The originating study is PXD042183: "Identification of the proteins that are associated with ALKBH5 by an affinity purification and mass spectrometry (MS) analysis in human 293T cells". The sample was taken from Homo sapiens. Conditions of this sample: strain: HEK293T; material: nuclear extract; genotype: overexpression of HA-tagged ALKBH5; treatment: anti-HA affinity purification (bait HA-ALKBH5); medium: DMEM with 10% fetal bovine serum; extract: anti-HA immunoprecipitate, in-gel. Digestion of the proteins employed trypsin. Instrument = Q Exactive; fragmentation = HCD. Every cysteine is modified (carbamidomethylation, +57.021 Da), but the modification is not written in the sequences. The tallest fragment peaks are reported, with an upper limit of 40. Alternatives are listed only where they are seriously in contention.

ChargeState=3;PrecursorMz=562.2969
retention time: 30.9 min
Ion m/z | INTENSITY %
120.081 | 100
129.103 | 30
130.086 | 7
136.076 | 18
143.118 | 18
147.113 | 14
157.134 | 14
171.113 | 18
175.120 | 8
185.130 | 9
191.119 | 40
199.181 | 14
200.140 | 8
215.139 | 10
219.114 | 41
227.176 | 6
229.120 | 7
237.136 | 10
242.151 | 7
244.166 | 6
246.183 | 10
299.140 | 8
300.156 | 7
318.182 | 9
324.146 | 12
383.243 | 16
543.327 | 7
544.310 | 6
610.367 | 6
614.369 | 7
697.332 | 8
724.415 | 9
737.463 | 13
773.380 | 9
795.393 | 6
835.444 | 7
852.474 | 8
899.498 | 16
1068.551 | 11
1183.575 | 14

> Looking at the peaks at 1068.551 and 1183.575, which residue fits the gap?
The two peaks differ by 115.024; this matches aspartate (D), residue mass 115.027.

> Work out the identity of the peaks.
147.11	y1 +K
246.18	y2 +V
383.24	y3 +H
610.37	y5 +NI
724.42	y6 +N
852.47	y7 +Q
1068.55	y9 +SE
1183.58	y10 +D
219.11	b2 +FA
318.18	b3 +V
129.10	y1-H2O
130.09	y1-NH3
835.44	y7-NH3
191.12	a2
143.12	internal-AV-CO
157.13	internal-AL-CO
171.11	internal-AV
185.13	internal-AL
229.12	internal-LD
237.14	internal-HV
242.15	internal-AVA
300.16	internal-ALD
120.08	imm. F

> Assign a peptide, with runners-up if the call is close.
FAVALDSEQNNIHVK - very strong

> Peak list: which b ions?
b2 and b3.

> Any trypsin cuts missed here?
Count: 0.

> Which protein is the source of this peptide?
Transcription elongation factor SPT5 (SUPT5H, O00267), residues 583 to 597.

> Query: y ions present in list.
y1, y2, y3, y5, y6, y7, y9 and y10.